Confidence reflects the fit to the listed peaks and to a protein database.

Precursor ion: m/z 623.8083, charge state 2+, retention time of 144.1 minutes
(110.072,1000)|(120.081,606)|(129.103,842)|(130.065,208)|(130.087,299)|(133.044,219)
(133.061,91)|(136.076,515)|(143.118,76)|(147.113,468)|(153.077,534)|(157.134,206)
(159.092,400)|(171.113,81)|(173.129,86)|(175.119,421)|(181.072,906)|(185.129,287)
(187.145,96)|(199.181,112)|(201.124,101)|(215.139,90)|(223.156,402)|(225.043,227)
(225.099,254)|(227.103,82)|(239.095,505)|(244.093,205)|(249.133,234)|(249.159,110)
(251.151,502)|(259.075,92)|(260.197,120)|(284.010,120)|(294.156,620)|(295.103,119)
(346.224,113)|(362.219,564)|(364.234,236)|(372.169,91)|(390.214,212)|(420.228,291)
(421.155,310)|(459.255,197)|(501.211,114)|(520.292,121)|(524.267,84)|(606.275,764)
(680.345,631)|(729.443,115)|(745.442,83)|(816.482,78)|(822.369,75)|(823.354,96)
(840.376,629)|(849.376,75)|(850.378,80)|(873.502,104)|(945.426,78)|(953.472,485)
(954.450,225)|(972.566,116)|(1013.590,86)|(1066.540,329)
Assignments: 147.113 y1; 260.197 y2; 420.228 y3; 680.345 y5; 840.376 y6; 1066.540 y8; 181.072 b1; 294.156 b2; 129.103 y1-H2O; 130.087 y1-NH3; 823.354 y6-NH3; 153.077 a1; 421.155 C(cam)PY internal; 110.072 imm(H); 133.044 imm(C(cam)); 136.076 imm(Y)
ID: (carb)-HLLC(cam)PYC(cam)LK
Estimated probability: 0.99
PTMs: carbamylation on the N-terminus, carbamidomethylation on C4 and carbamidomethylation on C7 | Calculated mass: 1245.5998 Da | Mass error: +1.8 ppm | Protein match: Pogo transposable element with ZNF domain (POGZ, Q7Z3K3) | Location: 618-626 | Taxon: Homo sapiens | Observed mass: 1245.602 Da | Order not shown by the fragments: P5-Y6

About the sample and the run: Sample source (organism): Homo sapiens. Sample conditions: strain: HEK293T; material: cells; method: Q Exactive, data-dependent MS/MS. Enzyme used for proteolysis: trypsin. Fragmentation was done with HCD.